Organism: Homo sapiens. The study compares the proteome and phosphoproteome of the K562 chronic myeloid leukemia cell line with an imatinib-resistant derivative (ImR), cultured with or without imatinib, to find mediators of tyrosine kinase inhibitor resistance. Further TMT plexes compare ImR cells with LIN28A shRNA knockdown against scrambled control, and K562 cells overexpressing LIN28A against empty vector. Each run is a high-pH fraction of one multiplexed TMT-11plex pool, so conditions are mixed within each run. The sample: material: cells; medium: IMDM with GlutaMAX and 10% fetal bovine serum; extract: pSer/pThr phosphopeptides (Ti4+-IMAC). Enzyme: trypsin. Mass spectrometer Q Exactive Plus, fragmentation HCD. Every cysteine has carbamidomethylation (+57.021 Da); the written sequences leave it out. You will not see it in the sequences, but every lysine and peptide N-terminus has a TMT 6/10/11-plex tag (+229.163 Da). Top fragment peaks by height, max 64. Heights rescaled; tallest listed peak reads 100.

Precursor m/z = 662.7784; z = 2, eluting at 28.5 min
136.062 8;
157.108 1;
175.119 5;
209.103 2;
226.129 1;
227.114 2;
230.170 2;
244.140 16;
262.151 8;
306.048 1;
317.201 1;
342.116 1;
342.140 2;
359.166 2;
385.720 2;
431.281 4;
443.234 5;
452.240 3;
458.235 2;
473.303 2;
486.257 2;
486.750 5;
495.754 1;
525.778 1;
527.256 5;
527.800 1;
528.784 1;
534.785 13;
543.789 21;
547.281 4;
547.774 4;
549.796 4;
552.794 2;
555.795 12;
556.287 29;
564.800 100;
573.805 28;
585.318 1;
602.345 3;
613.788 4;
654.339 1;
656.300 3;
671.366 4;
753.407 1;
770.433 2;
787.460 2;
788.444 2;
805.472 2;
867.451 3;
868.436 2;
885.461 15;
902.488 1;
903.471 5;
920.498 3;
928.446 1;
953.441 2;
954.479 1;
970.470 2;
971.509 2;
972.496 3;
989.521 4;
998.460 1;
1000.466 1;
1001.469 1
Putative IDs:
- SRES(+79.97)VDS(+79.97)R (99%)
Molecular formula: C43[13C]4H84N15[15N]O24P2
Share of listed intensity explained: 19%
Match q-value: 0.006
From protein: Thyroid hormone receptor-associated protein 3 (THRAP3, Q9Y2W1)
Measured neutral mass: 1323.542 Da
Order not fixed by the main ion series: S4-D6
Fragment ions: y1-H2O+ = 157.108 | y1+ = 175.119 | intact tag = 230.170 | y2-H3PO4+ = 244.140 | b1+ = 317.201 | y2+ = 342.116 | y3-H3PO4+ = 359.166 | b5-H3PO4++ = 385.720 | b6-H3PO4++ = 443.234 | y4-H3PO4+ = 458.235 | b2+ = 473.303 | b3-NH3+ = 585.318 | b3+ = 602.345 | prec-H3PO4++ = 613.788 | b4-H3PO4+ = 671.366 | b5-H3PO4+ = 770.433 | b6-H3PO4+ = 885.461